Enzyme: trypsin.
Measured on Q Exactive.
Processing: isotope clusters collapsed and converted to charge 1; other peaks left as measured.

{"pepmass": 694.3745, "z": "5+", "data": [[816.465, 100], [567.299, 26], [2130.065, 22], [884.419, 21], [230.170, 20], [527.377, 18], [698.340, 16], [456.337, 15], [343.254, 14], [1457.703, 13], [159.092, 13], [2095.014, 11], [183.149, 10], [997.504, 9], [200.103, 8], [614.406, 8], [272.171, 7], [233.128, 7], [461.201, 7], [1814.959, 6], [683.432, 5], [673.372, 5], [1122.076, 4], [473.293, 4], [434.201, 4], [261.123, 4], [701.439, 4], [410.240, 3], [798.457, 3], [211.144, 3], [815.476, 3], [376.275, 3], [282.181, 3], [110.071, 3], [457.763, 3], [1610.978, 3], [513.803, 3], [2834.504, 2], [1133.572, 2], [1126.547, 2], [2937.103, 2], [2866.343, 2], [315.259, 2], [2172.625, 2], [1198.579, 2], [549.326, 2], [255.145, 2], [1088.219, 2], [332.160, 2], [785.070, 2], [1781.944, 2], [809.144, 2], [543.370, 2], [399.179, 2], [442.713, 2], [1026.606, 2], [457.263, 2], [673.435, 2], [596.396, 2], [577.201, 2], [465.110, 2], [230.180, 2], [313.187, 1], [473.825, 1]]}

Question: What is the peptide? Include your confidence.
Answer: [TMT6plex]-LLASSDPLAQIAEDK[TMT6plex]PYAELWMGTHPR [very high]

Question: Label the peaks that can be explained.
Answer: 110.071 imm(H), 159.092 imm(W), 183.149 internal-PL-CO, 200.103 internal-AQ, 211.144 internal-PL, 230.170 whole tag, 233.128 internal-PY-CO, 255.145 y2-NH3, 261.123 internal-PY, 272.171 y2, 282.181 internal-PLA, 313.187 internal-LAQ, 315.259 a1, 332.160 internal-PYA, 343.254 b1, 410.240 internal-PLAQ, 434.201 y7-NH3²⁺, 442.713 y7²⁺, 456.337 b2, 461.201 internal-PYAE, 473.293 internal-DK[TMT6plex], 527.377 b3, 567.299 y5, 596.396 b4-H2O, 614.406 b4, 673.372 internal-AEDK[TMT6plex], 683.432 b5-H2O, 698.340 y6, 701.439 b5, 798.457 b6-H2O, 816.465 b6, 884.419 y7, 997.504 y8, 1026.606 b8, 1122.076 y17²⁺, 1126.547 y9, 1457.703 y12, 1814.959 y13, 2130.065 y16

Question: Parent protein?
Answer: Mannose-6-phosphate isomerase (MPI, P34949), residues 30 to 56.

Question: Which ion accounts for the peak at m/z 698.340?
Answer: It is y6 at m/z 698.340: the last 6 residues (MGTHPR), charge 1+.